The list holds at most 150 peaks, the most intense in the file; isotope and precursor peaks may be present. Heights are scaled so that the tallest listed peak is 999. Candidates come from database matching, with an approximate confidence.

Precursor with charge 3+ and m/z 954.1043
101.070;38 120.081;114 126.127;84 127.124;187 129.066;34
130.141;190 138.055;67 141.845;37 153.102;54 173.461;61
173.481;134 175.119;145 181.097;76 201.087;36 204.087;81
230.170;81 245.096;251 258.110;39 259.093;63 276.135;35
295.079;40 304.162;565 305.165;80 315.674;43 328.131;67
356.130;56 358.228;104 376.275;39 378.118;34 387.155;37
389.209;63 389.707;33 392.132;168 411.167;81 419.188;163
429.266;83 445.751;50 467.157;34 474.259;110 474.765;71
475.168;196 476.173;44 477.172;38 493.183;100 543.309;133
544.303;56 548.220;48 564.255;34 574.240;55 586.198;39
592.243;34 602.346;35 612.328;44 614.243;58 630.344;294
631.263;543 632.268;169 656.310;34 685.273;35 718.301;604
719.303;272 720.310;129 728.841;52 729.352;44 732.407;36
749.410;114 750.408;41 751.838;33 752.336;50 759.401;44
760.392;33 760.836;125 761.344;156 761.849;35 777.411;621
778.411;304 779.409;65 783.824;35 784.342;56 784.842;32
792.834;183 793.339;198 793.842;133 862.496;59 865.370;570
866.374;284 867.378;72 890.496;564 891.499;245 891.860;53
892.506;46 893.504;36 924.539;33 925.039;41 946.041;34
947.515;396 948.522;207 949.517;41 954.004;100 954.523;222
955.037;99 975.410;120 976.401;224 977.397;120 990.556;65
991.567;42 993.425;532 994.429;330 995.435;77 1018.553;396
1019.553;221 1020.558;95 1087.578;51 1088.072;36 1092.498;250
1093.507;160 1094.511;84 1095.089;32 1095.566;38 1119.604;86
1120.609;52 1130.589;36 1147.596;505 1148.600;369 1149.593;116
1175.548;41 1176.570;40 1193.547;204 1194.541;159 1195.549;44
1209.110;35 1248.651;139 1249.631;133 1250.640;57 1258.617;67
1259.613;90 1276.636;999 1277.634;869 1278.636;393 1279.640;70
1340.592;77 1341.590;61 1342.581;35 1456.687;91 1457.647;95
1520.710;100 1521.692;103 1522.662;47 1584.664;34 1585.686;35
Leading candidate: [TMT6plex]-QANSFLGAEEPM[Oxidation]M[Oxidation]TVQFSPDDER (prob. 99%)
Intensity explained: 82%
Cleavages seen: 20 of 22
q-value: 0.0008
Protein's organism: Chlamydomonas reinhardtii
Annotated peaks: 101.070 = immonium Q; 120.081 = immonium F; 126.127 = tag reporter; 127.124 = tag reporter; 129.066 = int GA; 130.141 = tag reporter; 175.119 = y_1; 201.087 = int AE; 230.170 = whole tag; 245.096 = int PM[Oxidation]; 258.110 = int GAE; 259.093 = int EE; 276.135 = int QF; 295.079 = int M[Oxidation]M[Oxidation]; 304.162 = y_2; 305.165 = y_2 M+1; 358.228 = b_1; 392.132 = int PM[Oxidation]M[Oxidation]; 419.188 = y_3; 429.266 = b_2; 493.183 = int PM[Oxidation]M[Oxidation]T; 543.309 = b_3; 592.243 = int PM[Oxidation]M[Oxidation]TV; 602.346 = a_4; 612.328 = b_4-H2O; 614.243 = y_5-NH3; 630.344 = b_4; 631.263 = y_5; 632.268 = y_5 M+1; 718.301 = y_6; 719.303 = y_6 M+1; 720.310 = int PM[Oxidation]M[Oxidation]TVQ; 749.410 = a_5; 750.408 = a_5 M+1; 759.401 = b_5-H2O; 760.392 = b_5-NH3; 760.836 = y_13-CH4SO 2+; 761.344 = y_13-CH4SO 2+ M+1; 761.849 = y_13-CH4SO 2+ M+2; 777.411 = b_5; 778.411 = b_5 M+1; 779.409 = b_5 M+2; 783.824 = y_13-H2O 2+; 792.834 = y_13 2+; 793.339 = y_13 2+ M+1; 793.842 = y_13 2+ M+2; 862.496 = a_6; 865.370 = y_7; 866.374 = y_7 M+1; 867.378 = y_7 M+2; 890.496 = b_6; 891.499 = b_6 M+1; 892.506 = b_6 M+2; 893.504 = b_6 M+3; 947.515 = b_7; 948.522 = b_7 M+1; 975.410 = y_8-H2O; 976.401 = y_8-NH3; 977.397 = y_8-NH3 M+1; 990.556 = a_8; 991.567 = a_8 M+1; 993.425 = y_8; 994.429 = y_8 M+1; 995.435 = y_8 M+2; 1018.553 = b_8; 1019.553 = b_8 M+1; 1020.558 = b_8 M+2; 1092.498 = y_9; 1093.507 = y_9 M+1; 1094.511 = y_9 M+2; 1119.604 = a_9; 1120.609 = a_9 M+1; 1147.596 = b_9; 1148.600 = b_9 M+1; 1149.593 = b_9 M+2; 1193.547 = y_10; 1194.541 = y_10 M+1; 1195.549 = y_10 M+2; 1248.651 = a_10; 1258.617 = b_10-H2O; 1259.613 = b_10-NH3; 1276.636 = b_10; 1277.634 = b_10 M+1; 1278.636 = b_10 M+2; 1279.640 = b_10 M+3; 1340.592 = y_11; 1341.590 = y_11 M+1; 1520.710 = b_12; 1584.664 = y_13

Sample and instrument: Origin (species): Chlamydomonas reinhardtii. Sample details: material: extracellular vesicles from culture medium. Cleaved with trypsin. Spectra were recorded on Orbitrap Fusion using HCD fragmentation.